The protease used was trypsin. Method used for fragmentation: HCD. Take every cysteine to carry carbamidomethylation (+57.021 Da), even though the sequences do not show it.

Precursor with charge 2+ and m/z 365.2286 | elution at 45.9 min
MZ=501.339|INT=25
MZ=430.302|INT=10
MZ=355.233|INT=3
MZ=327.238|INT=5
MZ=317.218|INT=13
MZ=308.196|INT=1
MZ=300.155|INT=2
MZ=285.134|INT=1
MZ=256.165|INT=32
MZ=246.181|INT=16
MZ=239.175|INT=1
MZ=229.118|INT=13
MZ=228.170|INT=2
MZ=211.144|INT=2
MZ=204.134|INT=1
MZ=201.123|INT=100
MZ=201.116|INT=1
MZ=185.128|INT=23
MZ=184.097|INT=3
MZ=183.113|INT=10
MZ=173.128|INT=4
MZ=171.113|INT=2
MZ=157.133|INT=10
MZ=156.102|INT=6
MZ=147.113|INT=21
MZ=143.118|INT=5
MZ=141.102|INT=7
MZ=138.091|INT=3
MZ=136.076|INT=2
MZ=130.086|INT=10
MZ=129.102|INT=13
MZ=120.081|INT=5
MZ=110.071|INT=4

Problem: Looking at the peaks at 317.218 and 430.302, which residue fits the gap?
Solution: The separation is 113.084, consistent with leucine or isoleucine (L/I) at residue mass 113.084.

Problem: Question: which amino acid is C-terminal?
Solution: Residue: lysine (K).

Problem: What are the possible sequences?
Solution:
1) DLALAVK (confidence 99%)

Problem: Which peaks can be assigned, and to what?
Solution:
- 129.102: y1-H2O
- 130.086: y1-NH3
- 143.118: AV-CO internal
- 147.113: y1
- 157.133: LA-CO internal
- 171.113: AV internal
- 185.128: LA internal
- 201.123: a2
- 228.170: y2-H2O
- 229.118: b2
- 246.181: y2
- 256.165: ALA internal
- 300.155: b3
- 317.218: y3
- 355.233: ALAV internal
- 430.302: y4
- 501.339: y5

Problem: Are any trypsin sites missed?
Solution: It has none.

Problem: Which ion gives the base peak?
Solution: Ion: a2. m/z: 201.123. Corresponds to the first 2 residues (DL), charge 1+, minus CO.